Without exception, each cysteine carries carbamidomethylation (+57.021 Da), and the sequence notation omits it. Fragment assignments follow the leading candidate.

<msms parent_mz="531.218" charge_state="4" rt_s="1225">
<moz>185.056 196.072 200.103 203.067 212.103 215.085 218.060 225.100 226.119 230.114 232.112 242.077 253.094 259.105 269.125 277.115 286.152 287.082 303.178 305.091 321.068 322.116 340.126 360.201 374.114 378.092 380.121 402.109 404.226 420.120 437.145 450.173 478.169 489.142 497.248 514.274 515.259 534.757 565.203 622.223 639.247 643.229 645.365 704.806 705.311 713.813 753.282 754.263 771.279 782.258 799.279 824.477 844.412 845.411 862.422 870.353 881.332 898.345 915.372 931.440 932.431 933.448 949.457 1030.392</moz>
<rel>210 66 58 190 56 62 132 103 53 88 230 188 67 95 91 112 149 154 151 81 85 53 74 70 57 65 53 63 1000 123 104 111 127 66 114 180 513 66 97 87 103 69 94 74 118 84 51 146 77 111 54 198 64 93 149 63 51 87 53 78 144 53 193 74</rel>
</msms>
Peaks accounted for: {"y2": 303.178, "y3": 404.226, "y5": 645.365, "y7": 862.422, "y8": 949.457, "b2": 203.067, "b4": 420.120, "y2-NH3": 286.152, "y4-H2O": 514.274, "y4-NH3": 515.259, "y7-H2O": 844.412, "y8-H2O": 931.440, "y8-NH3": 932.431, "y9-H2O++": 534.757, "y12-NH3++": 713.813, "b2-H2O": 185.056, "b3-H2O": 242.077, "b4-H2O": 402.109, "internal QT-H2O": 212.103, "internal GC": 218.060, "internal HS": 225.100, "internal QT": 230.114, "internal DH": 253.094, "internal SGC-H2O": 287.082, "internal SGC": 305.091, "internal CC": 321.068, "internal DHS-H2O": 322.116, "internal DHS": 340.126, "internal GCC": 378.092}
Suggested sequence: DSGCCVQNDHSGCIQTQR [0.90]
Elemental formula: C79H128N30O33S3
Calculated mass: 2120.8422 Da
Matched intensity: 60%
Backbone bonds with an ion: 7 of 17
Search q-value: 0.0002
Species: Homo sapiens
Observed mass: 2120.843 Da
Order not fixed by the main ion series: D1-S2, G3-C4, C5-H10, G12-C13, I14-Q15, Q17-R18

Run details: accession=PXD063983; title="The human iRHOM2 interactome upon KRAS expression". The biological material was derived from Homo sapiens. Sample details: material: cells (anti-HA immunoprecipitate); genotype: HA-iRhom2 wild type; treatment: GFP control; medium: DMEM high glucose with 10% FBS; extract: anti-HA pull-down, on-bead tryptic digest. The digesting enzyme was trypsin. Instrument: Q Exactive; fragmentation: HCD.